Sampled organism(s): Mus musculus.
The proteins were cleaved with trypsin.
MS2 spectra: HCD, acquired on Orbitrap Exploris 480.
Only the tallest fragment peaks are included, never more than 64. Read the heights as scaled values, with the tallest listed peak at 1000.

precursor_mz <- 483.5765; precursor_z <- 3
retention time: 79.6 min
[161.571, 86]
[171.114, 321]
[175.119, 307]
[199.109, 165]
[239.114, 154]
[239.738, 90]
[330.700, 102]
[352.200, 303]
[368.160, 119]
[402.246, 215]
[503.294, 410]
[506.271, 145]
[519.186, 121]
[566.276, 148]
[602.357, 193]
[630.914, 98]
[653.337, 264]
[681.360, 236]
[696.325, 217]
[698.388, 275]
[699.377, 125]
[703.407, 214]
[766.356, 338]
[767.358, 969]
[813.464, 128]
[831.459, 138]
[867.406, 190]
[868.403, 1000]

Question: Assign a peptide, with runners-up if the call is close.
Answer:
* SGGMDAVQTVTGGLR (high)

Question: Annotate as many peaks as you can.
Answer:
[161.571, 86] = ?
[171.114, 321] = ?
[175.119, 307] = y1
[199.109, 165] = ?
[239.114, 154] = ?
[239.738, 90] = ?
[330.700, 102] = ?
[352.200, 303] = ?
[368.160, 119] = ?
[402.246, 215] = y4
[503.294, 410] = y5
[506.271, 145] = ?
[519.186, 121] = b6
[566.276, 148] = ?
[602.357, 193] = y6
[630.914, 98] = ?
[653.337, 264] = ?
[681.360, 236] = ?
[696.325, 217] = ?
[698.388, 275] = ?
[699.377, 125] = ?
[703.407, 214] = y7
[766.356, 338] = ?
[767.358, 969] = ?
[813.464, 128] = y8-H2O
[831.459, 138] = y8
[867.406, 190] = ?
[868.403, 1000] = ?